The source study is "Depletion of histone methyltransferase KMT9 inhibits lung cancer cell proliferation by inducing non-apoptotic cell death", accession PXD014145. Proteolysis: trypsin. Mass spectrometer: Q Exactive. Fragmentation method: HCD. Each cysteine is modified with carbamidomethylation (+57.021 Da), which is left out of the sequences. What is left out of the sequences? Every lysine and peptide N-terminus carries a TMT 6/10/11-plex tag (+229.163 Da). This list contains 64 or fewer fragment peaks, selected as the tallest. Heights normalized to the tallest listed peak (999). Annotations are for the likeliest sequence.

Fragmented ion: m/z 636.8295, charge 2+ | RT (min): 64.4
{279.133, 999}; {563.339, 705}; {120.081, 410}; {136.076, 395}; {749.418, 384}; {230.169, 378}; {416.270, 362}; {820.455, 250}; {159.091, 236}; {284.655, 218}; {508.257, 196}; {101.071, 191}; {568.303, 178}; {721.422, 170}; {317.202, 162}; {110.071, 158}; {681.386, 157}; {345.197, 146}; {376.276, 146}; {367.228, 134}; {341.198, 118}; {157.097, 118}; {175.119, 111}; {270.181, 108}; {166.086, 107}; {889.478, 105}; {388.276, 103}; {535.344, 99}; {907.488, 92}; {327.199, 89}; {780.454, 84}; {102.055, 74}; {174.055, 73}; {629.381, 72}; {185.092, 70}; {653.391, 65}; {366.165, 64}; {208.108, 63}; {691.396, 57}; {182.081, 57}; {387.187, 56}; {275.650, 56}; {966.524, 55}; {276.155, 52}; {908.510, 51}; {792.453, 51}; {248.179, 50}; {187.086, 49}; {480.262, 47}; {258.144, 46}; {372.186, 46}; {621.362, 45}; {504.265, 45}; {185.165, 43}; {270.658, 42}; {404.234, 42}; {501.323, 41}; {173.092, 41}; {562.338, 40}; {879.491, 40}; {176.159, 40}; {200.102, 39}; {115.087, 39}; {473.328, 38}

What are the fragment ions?
* 120.081 = imm F
* 136.076 = imm Y
* 157.097 = internal SP-CO
* 159.091 = imm W
* 182.081 = y1
* 185.092 = internal SP
* 230.169 = intact tag
* 279.133 = y2
* 317.202 = b1
* 366.165 = y3
* 388.276 = a2
* 416.270 = b2
* 535.344 = a3
* 563.339 = b3
* 721.422 = a4
* 749.418 = b4
* 820.455 = b5
* 879.491 = a6
* 889.478 = b6-H2O
* 907.488 = b6

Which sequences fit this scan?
{"SVFWASSPY": "very high"}